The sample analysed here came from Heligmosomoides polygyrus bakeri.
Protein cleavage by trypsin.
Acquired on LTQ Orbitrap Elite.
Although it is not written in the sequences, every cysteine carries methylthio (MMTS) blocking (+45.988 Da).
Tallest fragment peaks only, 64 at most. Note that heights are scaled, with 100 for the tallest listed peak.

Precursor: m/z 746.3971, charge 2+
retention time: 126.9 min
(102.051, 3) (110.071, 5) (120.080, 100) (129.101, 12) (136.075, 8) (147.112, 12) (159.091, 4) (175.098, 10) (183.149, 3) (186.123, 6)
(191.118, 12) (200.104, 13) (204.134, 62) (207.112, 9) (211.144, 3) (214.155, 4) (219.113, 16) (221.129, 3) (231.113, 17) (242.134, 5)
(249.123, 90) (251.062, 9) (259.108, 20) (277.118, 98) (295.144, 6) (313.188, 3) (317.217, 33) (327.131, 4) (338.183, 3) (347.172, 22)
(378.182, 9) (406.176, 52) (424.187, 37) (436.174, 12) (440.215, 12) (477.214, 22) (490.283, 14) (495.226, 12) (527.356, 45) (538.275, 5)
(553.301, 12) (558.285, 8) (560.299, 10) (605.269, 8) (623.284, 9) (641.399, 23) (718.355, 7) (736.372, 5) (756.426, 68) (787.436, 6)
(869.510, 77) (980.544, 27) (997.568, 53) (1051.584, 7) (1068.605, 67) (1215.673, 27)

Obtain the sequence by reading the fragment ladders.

At charge 2+, a precursor m/z of 746.3971 gives a neutral mass of 1490.780 Da.

The y-ion series, read from the C-terminus, with a start of 19.018 (water plus a proton):
y1 147.112: +128.094 = K
y2 204.134: +57.022 = G
y3 317.217: +113.083 = L/I
y5 527.356: +210.139 = a gap that could be L/I + P
y6 641.399: +114.043 = N
y7 756.426: +115.027 = D
y8 869.510: +113.084 = L/I
y9 997.568: +128.058 = Q
y10 1068.605: +71.037 = A
y11 1215.673: +147.068 = F
Difference between MH+ and the last y ion: 276.11 = a gap that could be E + F

The b series is read from the N-terminus and starts from a proton (1.007):
b2 277.118: +276.111 = a gap that could be E + F
b3 424.187: +147.069 = F
b4 495.226: +71.039 = A
b5 623.284: +128.058 = Q
b6 736.372: +113.088 = L/I

These steps get as far as [276.111]FAQLDN[210.139]LGK, leaving the gaps open. Any L could be I.

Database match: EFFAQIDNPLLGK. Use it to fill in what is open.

The gap of 276.111 is EF, calculated 276.111.
The gap of 210.139 is PL, calculated 210.137.
The whole peptide comes to 1490.777 Da, against 1490.780 measured.

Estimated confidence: almost certain
Annotation: 120.08 is immonium F, 129.10 is y1-H2O, 147.11 is y1, 183.15 is int. PL-CO, 186.12 is y2-H2O, 191.12 is int. FA-CO, 200.10 is int. AQ, 204.13 is y2, 211.14 is int. PL, 219.11 is int. FA, 249.12 is a2, 259.11 is b2-H2O, 277.12 is b2, 295.14 is int. FF, 313.19 is int. AQI, 317.22 is y3, 327.13 is int. DNP, 347.17 is int. FAQ, 406.18 is b3-H2O, 424.19 is b3, 440.22 is int. IDNP, 477.21 is b4-H2O, 490.28 is y9-H2O 2+, 495.23 is b4, 527.36 is y5, 605.27 is b5-H2O, 623.28 is b5, 641.40 is y6, 718.36 is b6-H2O, 736.37 is b6, 756.43 is y7, 869.51 is y8, 980.54 is y9-NH3, 997.57 is y9, 1051.58 is y10-NH3, 1068.61 is y10, 1215.67 is y11